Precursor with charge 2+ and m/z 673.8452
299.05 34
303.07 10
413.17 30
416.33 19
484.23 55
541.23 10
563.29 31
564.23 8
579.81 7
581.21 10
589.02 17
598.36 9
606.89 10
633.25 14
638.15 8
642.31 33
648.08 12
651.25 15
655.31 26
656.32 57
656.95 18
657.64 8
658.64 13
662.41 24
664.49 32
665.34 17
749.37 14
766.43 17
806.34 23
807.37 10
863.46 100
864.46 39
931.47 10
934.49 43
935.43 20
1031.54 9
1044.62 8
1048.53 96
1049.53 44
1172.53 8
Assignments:
303.07  y2
416.33  y3
563.29  y4
662.41  y5
749.37  y6
806.34  y7
863.46  y8
934.49  y9
1048.53  y10
589.02  y11^2
299.05  b2
413.17  b3
484.23  b4
541.23  b5
598.36  b6
931.47  b9
1044.62  b10
1172.53  b11
1031.54  y10-17
579.81  y11-18^2
581.21  b6-17
766.43  b8-18
664.49  precursor-18^2
564.23  y4 13C
807.37  y7 13C
864.46  y8 13C
935.43  y9 13C
1049.53  y10 13C
Candidate: (cam)-IQNAGGSVM(ox)IQR, fairly confident, 85%; else another sequence or form, doubtful, 15%
Molecular formula: C54H95N19O19S; Precursor error: -1.0 ppm; Intensity explained: 76%

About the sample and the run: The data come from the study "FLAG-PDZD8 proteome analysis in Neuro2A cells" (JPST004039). The sample comes from Mus musculus. Experimental condition: strain: Neuro2A; material: cells; extract: anti-FLAG immunoprecipitate. The proteins had been digested by trypsin. Measurements were performed with LTQ Orbitrap as the instrument. The fragment scans are low resolution (about ±0.5 m/z).